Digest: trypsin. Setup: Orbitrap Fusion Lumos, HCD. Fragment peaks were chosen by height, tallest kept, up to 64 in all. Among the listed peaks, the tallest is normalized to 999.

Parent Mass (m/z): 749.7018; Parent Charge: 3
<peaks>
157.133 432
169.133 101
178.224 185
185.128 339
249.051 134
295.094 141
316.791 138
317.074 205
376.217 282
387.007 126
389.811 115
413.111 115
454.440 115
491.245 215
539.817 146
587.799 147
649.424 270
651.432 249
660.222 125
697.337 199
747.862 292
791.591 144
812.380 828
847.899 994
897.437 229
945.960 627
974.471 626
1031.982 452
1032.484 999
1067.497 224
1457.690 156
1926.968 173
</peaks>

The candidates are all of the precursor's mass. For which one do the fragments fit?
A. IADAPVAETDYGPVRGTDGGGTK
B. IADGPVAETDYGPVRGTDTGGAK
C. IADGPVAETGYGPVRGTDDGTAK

C = IADGPVAETGYGPVRGTDDGTAK.

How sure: 99%
Annotation:
| m/z | ion |
|---|---|
| 1032.48 | y21++ isotope |
| 847.90 | y17++ |
| 812.38 | y16++ |
| 945.96 | y19++ |
| 974.47 | y20++ |
| 1031.98 | y21++ |
| 157.13 | a2+ |
| 185.13 | b2+ |
| 747.86 | y15++ |
| 376.22 | y4+ |
| 897.44 | y18++ |
| 1067.50 | y22++ |
| 491.25 | y5+ |
| 697.34 | y14++ |